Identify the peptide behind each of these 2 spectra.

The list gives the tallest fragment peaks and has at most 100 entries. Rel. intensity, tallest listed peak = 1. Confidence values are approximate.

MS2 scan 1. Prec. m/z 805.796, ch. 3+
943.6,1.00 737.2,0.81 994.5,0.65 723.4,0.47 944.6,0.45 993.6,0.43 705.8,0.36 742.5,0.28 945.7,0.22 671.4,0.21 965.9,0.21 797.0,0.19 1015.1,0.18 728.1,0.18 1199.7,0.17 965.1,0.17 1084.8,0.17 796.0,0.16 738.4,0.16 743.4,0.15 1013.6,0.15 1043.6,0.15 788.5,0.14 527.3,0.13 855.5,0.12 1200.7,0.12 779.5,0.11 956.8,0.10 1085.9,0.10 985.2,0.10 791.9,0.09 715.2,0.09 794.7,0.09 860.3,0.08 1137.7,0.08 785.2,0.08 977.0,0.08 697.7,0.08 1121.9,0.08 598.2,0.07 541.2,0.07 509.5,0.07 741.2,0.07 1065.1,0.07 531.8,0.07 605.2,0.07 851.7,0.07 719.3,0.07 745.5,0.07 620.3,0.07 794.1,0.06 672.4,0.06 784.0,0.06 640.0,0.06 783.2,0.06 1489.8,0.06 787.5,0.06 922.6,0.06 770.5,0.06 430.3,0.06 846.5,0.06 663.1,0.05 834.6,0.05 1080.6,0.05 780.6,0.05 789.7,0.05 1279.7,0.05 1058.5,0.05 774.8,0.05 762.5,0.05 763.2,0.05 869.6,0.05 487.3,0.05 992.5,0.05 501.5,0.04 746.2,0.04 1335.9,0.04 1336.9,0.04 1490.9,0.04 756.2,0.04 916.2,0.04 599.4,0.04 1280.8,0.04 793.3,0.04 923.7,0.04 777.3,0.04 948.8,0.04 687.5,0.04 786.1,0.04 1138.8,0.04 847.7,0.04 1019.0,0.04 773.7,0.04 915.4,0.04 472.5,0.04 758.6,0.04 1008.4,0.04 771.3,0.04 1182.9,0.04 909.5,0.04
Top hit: MGLKGPLKTPIAAGHPSMNLLLR - 99%
Residues whose order the peaks leave open: M1-L3, P6-L7, P10-I11, S17-R23
Annotation: 846.5 = y7, 943.6 = y8, 1080.6 = y9, 1137.7 = y10, 1279.7 = y12, 1489.8 = y14, 745.5 = y14²⁺, 796.0 = y15²⁺, 860.3 = y16²⁺, 965.1 = y18²⁺, 993.6 = y19²⁺, 705.8 = y20³⁺, 430.3 = b4, 487.3 = b5, 1335.9 = b14, 737.2 = b15²⁺, 742.5 = y6-NH3, 728.1 = b15-H2O²⁺, 743.4 = y6-NH3 M+1, 944.6 = y8 M+1, 1138.8 = y10 M+1, 1280.8 = y12 M+1, 1336.9 = b14 M+1, 1490.9 = y14 M+1

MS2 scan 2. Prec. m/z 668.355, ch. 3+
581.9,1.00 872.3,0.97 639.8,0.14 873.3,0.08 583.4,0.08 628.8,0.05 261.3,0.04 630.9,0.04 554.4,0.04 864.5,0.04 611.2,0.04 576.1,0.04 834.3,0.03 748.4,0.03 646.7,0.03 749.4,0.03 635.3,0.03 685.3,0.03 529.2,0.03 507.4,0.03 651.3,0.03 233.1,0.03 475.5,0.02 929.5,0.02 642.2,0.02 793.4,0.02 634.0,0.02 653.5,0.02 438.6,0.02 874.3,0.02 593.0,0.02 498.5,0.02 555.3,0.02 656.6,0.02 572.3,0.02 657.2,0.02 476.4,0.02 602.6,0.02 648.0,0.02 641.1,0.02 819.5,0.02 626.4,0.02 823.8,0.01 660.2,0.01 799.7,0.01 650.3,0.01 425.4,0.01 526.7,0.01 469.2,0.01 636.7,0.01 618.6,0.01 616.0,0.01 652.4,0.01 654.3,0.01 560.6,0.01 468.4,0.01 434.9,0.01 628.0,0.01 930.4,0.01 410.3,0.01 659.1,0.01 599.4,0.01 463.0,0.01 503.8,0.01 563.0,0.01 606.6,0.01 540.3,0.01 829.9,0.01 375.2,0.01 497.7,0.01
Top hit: IFPVEKLVEEAIQC[Carbamidomethyl]AEK - 90%
Residues whose order the peaks leave open: P3-A11, C14-A15, E16-K17
Annotation: 507.4 = y4, 635.3 = y5, 748.4 = y6, 872.3 = y15²⁺, 581.9 = y15³⁺, 630.9 = y16³⁺, 261.3 = b2, 685.3 = b12²⁺, 864.5 = b15²⁺, 233.1 = a2

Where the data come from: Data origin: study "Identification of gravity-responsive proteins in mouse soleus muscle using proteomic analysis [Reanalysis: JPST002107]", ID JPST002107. The sample material stems from Mus musculus. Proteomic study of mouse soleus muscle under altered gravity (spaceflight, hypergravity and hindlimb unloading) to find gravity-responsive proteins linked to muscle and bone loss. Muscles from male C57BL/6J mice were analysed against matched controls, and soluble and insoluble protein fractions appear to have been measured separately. The enzyme used for digestion was trypsin. The spectra come from LTQ Orbitrap Elite, and fragmentation was by CID. The fragment scans are low resolution (about ±0.5 m/z).